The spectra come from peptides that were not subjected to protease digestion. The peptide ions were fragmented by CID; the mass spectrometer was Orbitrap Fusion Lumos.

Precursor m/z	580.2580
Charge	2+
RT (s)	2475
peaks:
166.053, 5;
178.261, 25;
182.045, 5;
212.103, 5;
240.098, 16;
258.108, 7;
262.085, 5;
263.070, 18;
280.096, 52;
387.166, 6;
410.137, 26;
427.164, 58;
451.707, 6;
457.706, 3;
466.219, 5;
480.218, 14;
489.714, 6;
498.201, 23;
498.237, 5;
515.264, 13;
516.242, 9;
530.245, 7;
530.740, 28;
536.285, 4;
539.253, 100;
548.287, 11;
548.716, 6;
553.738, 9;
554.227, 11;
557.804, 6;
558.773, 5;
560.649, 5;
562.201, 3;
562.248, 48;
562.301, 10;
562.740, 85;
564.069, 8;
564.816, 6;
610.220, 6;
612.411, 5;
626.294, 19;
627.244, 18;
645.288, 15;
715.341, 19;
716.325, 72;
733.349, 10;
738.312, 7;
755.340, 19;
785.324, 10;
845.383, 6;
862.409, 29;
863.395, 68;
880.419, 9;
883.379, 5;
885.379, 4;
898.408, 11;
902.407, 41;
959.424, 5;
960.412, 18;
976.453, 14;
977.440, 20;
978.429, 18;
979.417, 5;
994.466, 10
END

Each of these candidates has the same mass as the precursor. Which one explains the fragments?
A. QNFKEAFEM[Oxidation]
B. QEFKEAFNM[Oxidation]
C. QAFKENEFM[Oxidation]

Candidate B.

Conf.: 0.99
Identified fragments: 716.33 -> b6-NH3 | 863.40 -> b7-NH3 | 427.16 -> y3 | 280.10 -> y2 | 902.41 -> y7 | 862.41 -> b7-H2O | 410.14 -> y3-NH3 | 498.20 -> y4 | 977.44 -> b8-NH3 | 715.34 -> b6-H2O | 755.34 -> y6 | 263.07 -> y2-NH3 | 627.24 -> y5 | 240.10 -> b2-H2O | 645.29 -> b5-NH3 | 976.45 -> b8-H2O | 515.26 -> b4-H2O | 994.47 -> b8 | 733.35 -> b6 | 516.24 -> b4-NH3 | 880.42 -> b7 | 258.11 -> b2 | 738.31 -> y6-NH3 | 387.17 -> b3-H2O | 610.22 -> y5-NH3 | 451.71 -> y7(2+) | 166.05 -> y1 | 262.09 -> y2-H2O | 885.38 -> y7-NH3